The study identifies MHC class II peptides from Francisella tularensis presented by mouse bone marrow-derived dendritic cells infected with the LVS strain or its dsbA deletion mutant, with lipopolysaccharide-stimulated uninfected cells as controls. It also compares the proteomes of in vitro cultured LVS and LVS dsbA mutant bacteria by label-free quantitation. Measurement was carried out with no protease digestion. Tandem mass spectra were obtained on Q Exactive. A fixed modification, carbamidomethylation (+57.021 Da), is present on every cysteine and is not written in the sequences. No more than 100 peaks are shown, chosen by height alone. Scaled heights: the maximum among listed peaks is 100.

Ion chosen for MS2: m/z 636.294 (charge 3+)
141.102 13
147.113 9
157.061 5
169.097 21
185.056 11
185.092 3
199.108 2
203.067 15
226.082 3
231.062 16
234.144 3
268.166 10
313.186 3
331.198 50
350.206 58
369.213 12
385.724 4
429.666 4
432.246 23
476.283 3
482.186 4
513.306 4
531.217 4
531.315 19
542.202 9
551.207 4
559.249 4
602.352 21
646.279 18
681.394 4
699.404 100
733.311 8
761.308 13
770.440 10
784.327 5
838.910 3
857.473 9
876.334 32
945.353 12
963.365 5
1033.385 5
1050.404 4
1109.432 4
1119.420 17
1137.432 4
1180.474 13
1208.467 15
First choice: DDSGRETDSSSAPAVTPSK
Certainty: very high, 99%
Calculated mass: 1905.8552 Da
Intensity explained: 89%
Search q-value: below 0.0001
Source protein: Ubiquitin carboxyl-terminal hydrolase 14 (Usp14, Q9JMA1)
Taxon: Mus musculus
Observed mass: 1905.860 Da
Residues the ladder does not order: S3-R5, E6-T7
Peaks accounted for: 699.404 -> y(7)+; 350.206 -> y(7)++; 331.198 -> y(3)+; 876.334 -> b(8)+; 432.246 -> y(4)+; 602.352 -> y(6)+; 169.097 -> internal AP; 531.315 -> y(5)+; 1119.420 -> b(11)-H2O+; 231.062 -> b(2)+; 1208.467 -> b(12)+; 203.067 -> a(2)+; 1180.474 -> a(12)+; 141.102 -> internal AP-CO; 761.308 -> b(7)+; 369.213 -> internal PAVT; 945.353 -> b(9)-H2O+; 770.440 -> y(8)+; 268.166 -> internal PAV; 147.113 -> y(1)+; 857.473 -> y(9)+; 733.311 -> a(7)+; 963.365 -> b(9)+; 1137.432 -> b(11)+; 1050.404 -> b(10)+; 681.394 -> y(7)-H2O+; 429.666 -> b(8)-H2O++; 513.306 -> y(5)-H2O+; 482.186 -> b(9)++; 385.724 -> y(8)++; 531.217 -> b(5)+; 1109.432 -> a(11)+; 234.144 -> y(2)+; 838.910 -> y(17)++; 313.186 -> y(3)-H2O+; 185.092 -> internal PS; 199.108 -> internal TP